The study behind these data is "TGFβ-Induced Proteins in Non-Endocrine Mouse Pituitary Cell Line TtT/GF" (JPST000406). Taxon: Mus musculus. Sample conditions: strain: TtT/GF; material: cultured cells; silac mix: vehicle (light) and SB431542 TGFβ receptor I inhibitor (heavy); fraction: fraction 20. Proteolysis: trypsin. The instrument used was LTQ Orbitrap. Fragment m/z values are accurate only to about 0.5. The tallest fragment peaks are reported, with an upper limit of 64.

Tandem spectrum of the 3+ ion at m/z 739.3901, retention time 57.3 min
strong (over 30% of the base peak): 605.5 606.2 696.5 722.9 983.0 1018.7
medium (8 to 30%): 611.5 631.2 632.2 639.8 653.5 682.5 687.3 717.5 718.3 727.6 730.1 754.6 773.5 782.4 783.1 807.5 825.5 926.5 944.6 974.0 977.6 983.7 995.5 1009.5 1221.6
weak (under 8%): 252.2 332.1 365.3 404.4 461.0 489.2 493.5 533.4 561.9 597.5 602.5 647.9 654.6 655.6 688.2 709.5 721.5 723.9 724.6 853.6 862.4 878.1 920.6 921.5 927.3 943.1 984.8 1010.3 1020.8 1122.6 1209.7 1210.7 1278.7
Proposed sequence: AGESVLVHGASGGVGLATC(cam)QIAR(+6)
Reliability: 99%
Mods: carbamidomethylation on C19 and a heavy SILAC label on R23
Calculated monoisotopic mass: 2215.1475 Da
Precursor mass error: +0.4 ppm
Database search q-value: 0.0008
From protein: Quinone oxidoreductase (Cryz, P47199)
Position in protein: 148-170
Taxon: Mus musculus
Measured neutral mass: 2215.148 Da
Residues whose order the peaks leave open: A1-G12
Peak assignments:
252.2  y2
365.3  y3
493.5  y4
533.4  b12²⁺
561.9  b13²⁺
602.5  b14-H2O²⁺
611.5  b14²⁺
631.2  b15-H2O²⁺
653.5  y5
654.6  y5 M+1
696.5  b16²⁺
722.9  b17-H2O²⁺
754.6  y6
773.5  b18-H2O²⁺
782.4  b18²⁺
807.5  y7-H2O
825.5  y7
853.6  b19-H2O²⁺
862.4  b19²⁺
878.1  y18-H2O²⁺
920.6  y8-H2O
926.5  b20²⁺
974.0  b21-H2O²⁺
977.6  y9-H2O
983.0  b21²⁺
995.5  y9
1009.5  b22-H2O²⁺
1018.7  b22²⁺
1122.6  b13
1221.6  b14
1278.7  b15